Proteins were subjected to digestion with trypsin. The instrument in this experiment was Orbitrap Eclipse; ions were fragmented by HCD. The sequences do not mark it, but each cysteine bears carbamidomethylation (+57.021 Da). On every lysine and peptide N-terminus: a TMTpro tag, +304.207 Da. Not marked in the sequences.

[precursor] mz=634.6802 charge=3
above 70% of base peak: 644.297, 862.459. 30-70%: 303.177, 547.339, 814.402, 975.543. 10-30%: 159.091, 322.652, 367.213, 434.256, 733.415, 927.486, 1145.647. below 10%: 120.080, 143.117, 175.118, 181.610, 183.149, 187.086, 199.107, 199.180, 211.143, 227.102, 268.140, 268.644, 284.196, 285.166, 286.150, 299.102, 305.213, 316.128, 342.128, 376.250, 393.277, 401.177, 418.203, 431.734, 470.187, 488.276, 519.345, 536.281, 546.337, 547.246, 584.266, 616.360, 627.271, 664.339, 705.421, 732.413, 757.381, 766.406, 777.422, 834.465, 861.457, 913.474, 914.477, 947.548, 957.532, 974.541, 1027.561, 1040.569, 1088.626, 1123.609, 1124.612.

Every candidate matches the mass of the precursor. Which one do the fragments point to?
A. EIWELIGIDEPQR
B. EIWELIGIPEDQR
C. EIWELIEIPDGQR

Answer: B

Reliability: 0.99
Fragment annotation:
175.118  y1
303.177  y2
418.203  y3
547.246  y4
644.297  y5
322.652  y5^2
757.381  y6
814.402  y7
927.486  y8
1040.569  y9
434.256  b1
547.339  b2
733.415  b3
862.459  b4
975.543  b5
1088.626  b6
1145.647  b7
285.166  y2-H2O
286.150  y2-NH3
401.177  y3-NH3
627.271  y5-NH3
957.532  b5-H2O
519.345  a2
705.421  a3
834.465  a4
947.548  a5
183.149  int(IP-CO)
199.107  int(PE-CO)
211.143  int(IP)
227.102  int(PE)
284.196  int(LIG)
316.128  int(WE)
342.128  int(PED)
470.187  int(PEDQ)
159.091  imm W
305.213  whole tag
Another precursor seems to contribute: ACQLPLFSYIVER [z=3] - b2 536.281, b3 664.339, y6 766.406, b4 777.422, y7 913.474, y9 1123.609